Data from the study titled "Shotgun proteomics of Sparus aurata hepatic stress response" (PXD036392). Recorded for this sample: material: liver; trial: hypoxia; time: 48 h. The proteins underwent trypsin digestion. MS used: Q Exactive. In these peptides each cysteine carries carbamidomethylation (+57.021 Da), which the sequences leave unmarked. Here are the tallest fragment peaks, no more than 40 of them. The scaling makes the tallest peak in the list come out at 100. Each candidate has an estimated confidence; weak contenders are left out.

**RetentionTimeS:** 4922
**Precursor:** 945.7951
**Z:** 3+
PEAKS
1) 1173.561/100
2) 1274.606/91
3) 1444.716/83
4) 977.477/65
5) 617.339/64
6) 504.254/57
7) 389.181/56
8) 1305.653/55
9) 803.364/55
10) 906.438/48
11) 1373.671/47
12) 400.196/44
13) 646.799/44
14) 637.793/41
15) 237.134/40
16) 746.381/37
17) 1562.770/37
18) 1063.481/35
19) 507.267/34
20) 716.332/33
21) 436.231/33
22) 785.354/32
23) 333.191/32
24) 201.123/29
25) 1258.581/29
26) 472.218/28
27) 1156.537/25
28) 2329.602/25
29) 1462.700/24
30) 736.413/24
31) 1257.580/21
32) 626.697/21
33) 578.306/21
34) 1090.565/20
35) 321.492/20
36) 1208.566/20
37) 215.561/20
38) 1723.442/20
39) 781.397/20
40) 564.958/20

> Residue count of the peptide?
It has 25 residues.

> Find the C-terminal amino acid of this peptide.
K (lysine).

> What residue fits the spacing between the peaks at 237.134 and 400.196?
Delta = 163.062; match: tyrosine (Y) (residue mass 163.063).

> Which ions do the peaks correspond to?
y10 at 1173.561 | y11 at 1274.606 | y13 at 1444.716 | y5 at 617.339 | y4 at 504.254 | internal-PYQ at 389.181 | b7 at 803.364 | y12 at 1373.671 | b3 at 400.196 | b11++ at 646.799 | b11-H2O++ at 637.793 | b2 at 237.134 | y6 at 746.381 | b9 at 1063.481 | b6 at 716.332 | b7-H2O at 785.354 | y2 at 333.191 | internal-TV at 201.123 | y11-NH3 iso1 at 1258.581 | y10-NH3 at 1156.537 | b13 at 1462.700 | y11-NH3 at 1257.580

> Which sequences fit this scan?
#1 VHYSTQSPYQTVAVTGNQQELGNWK [very strong]

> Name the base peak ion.
m/z 1173.561: y10, the last 10 residues (GNQQELGNWK), charge 1+.

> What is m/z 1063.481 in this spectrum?
m/z 1063.481 is due to b9, that is, the first 9 residues (VHYSTQSPY), charge 1+.

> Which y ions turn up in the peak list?
y2, y4, y5, y6, y10, y11, y12 and y13.

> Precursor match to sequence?
The calculated m/z is 945.7947, so the error is +0.4 ppm.